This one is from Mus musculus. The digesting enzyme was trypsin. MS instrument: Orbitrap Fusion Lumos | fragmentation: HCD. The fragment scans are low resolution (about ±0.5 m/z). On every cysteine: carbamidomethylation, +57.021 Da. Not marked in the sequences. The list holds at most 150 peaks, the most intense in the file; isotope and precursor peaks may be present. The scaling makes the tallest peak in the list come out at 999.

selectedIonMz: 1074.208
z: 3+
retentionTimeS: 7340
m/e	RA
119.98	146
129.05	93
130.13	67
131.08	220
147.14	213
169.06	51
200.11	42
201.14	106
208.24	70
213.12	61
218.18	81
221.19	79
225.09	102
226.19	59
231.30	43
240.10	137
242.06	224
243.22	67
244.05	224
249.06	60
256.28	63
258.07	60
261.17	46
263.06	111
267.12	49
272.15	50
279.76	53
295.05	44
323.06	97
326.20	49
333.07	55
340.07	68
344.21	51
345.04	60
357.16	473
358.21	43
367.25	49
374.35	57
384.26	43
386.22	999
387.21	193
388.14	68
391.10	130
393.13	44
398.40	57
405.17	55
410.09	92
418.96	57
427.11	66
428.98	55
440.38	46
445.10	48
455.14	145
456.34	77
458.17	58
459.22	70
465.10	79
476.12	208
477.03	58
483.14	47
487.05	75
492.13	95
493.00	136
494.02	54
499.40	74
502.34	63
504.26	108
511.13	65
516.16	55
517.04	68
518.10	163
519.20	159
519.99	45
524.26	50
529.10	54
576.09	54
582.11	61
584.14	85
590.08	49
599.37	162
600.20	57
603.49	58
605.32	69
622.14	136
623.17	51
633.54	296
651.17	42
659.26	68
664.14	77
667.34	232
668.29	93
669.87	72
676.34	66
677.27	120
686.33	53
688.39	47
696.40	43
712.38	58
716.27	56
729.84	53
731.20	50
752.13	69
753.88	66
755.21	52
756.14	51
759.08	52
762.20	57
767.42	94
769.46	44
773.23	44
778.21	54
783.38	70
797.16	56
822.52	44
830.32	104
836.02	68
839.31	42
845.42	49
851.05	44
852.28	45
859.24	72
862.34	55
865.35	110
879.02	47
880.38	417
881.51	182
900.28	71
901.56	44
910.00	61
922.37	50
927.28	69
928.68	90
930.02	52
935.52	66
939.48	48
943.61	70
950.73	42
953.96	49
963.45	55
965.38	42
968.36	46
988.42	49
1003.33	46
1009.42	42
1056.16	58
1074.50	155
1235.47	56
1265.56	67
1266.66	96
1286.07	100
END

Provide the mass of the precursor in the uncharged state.
The m/z less the proton mass (1.00728), all multiplied by 3, is 3219.602 Da.

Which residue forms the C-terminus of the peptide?
It is lysine (K).

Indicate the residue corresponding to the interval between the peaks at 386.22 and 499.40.
The gap comes to 113.18. The residue that fits is leucine or isoleucine (L/I), residue mass 113.08.

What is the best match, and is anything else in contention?
LQDFFTTDPDLEEFQEPPKLYPAIPAAK - firm, 99%

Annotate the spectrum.
* 147.14 = y(1)
* 218.18 = y(2)
* 386.22 = y(4)
* 499.40 = y(5)
* 667.34 = y(7)
* 830.32 = y(8)
* 943.61 = y(9)
* 633.54 = y(12)²⁺
* 1286.07 = y(23)²⁺
* 242.06 = b(2)
* 357.16 = b(3)
* 504.26 = b(4)
* 968.36 = b(8)
* 129.05 = y(1)-H2O
* 201.14 = y(2)-NH3
* 225.09 = b(2)-NH3
* 119.98 = imm(F)
* 358.21 = b(3)+i
* 387.21 = y(4)+i
* 668.29 = y(7)+i

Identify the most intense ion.
The peak at m/z 386.22 is the ion y(4), which here means the last 4 residues (PAAK), charge 1+.